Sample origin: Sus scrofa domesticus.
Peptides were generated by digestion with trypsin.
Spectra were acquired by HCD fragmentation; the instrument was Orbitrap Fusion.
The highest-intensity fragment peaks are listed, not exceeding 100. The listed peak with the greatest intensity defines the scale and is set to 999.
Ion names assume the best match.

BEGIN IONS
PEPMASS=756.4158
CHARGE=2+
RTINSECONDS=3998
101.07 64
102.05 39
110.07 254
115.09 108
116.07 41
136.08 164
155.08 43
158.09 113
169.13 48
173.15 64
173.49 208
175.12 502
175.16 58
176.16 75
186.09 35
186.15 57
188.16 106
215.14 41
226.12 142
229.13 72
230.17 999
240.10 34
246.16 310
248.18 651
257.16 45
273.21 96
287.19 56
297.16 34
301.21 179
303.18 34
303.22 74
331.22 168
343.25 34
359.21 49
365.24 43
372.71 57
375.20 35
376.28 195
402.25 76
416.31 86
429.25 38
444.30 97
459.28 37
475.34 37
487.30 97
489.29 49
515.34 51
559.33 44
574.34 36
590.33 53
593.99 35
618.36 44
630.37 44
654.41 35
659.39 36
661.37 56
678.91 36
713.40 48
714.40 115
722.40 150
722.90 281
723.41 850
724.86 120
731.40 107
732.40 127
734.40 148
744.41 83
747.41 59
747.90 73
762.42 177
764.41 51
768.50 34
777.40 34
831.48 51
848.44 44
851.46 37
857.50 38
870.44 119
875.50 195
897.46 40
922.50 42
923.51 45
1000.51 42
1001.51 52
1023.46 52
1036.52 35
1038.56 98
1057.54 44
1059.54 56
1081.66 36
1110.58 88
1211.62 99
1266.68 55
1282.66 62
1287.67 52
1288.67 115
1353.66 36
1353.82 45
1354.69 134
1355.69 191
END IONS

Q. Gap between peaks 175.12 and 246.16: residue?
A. Here the gap is 71.04, a match for alanine (A) with its residue mass of 71.04.

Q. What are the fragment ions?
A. 175.12 y1 +R, 246.16 y2 +A, 375.20 y3 +E, 851.46 y7, 922.50 y8 +A, 1110.58 y10 +ST, 1211.62 y11 +T, 301.21 b1 +(+229.16)-A, 402.25 b2 +T, 489.29 b3 +S, 590.33 b4 +T, 661.37 b5 +A, 762.42 b6 +T, 875.50 b7 +L, 1038.56 b8 +Y, 1266.68 b10 +VE, 158.09 y1-NH3, 229.13 y2-NH3, 732.40 y6-H2O, 744.41 b6-H2O, 857.50 b7-H2O, 273.21 a1, 747.41 precursor-H2O 2+, 747.90 precursor-NH3 2+, 102.05 imm. E, 136.08 imm. Y, 230.17 intact tag, 923.51 y8 13C

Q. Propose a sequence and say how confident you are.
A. (+229.16)-ATSTATLYVEAR
Match confidence: 0.99
Competing matches: none close

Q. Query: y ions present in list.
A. y1, y2, y3, y7, y8, y10 and y11.

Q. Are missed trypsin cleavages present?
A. Zero missed sites.